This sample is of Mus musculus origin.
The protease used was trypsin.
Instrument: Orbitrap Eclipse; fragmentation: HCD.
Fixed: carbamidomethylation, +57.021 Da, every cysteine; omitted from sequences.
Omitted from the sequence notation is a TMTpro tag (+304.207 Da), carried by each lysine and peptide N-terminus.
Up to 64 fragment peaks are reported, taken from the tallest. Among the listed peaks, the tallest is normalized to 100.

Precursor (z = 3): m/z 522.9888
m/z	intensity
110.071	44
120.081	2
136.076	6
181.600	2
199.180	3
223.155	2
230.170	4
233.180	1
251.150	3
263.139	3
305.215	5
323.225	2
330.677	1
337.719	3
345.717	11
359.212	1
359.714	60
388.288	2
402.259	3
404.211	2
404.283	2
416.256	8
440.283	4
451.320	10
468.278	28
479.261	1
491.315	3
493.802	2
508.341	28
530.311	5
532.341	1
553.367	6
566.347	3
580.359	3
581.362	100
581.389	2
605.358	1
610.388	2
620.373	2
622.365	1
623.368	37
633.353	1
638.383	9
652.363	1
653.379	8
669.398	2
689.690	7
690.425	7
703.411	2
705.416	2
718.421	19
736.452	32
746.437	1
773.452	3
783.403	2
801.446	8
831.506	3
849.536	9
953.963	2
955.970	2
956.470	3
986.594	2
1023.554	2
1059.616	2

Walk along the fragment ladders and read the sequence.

The neutral mass of the precursor (m/z 522.9888, 3+) is 1565.945 Da.

y series, reading in from the C-terminus, initial value water plus a proton (19.018):
y1 451.320: +432.302 = K(+304.21)
y2 508.341: +57.021 = G
y3 623.368: +115.027 = D
y4 736.452: +113.084 = L/I
y5 849.536: +113.084 = L/I
y6 986.594: +137.058 = H
Between the last y ion and the whole peptide (MH+): 580.36 = a gap, perhaps L/I + Y, after taking off the terminal +304.21

Starting from a proton (1.007), the b series reads from the N-terminus:
b1 468.278: +467.271 = Y with the terminal +304.21
b2 581.362: +113.084 = L/I
b3 718.421: +137.059 = H
b4 831.506: +113.085 = L/I
b6 1059.616: +228.110 = a gap, perhaps D + L/I, or E + V, or M + P
What remains between the final b ion and the whole peptide (MH+, less water)? 489.33 = a gap, perhaps G + K(+304.21)

The sequence assigned to this spectrum is YLHLLDGK, and its computed mass is 1565.943 Da. Caveat: nothing in these steps tells L from I.

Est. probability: 0.99
Fragment matches: imm H = 110.071, imm Y = 136.076, int. LH-CO = 223.155, int. LH = 251.150, whole tag = 305.215, b3++ = 359.714, b4++ = 416.256, a1 = 440.283, y1 = 451.320, b1 = 468.278, int. HLLD = 479.261, y2-NH3 = 491.315, y6++ = 493.802, y2 = 508.341, b6++ = 530.311, a2 = 553.367, b2 = 581.362, y3-H2O = 605.358, y3 = 623.368, a3 = 690.425, b3 = 718.421, y4 = 736.452, b4 = 831.506, y5 = 849.536, y6 = 986.594, b6 = 1059.616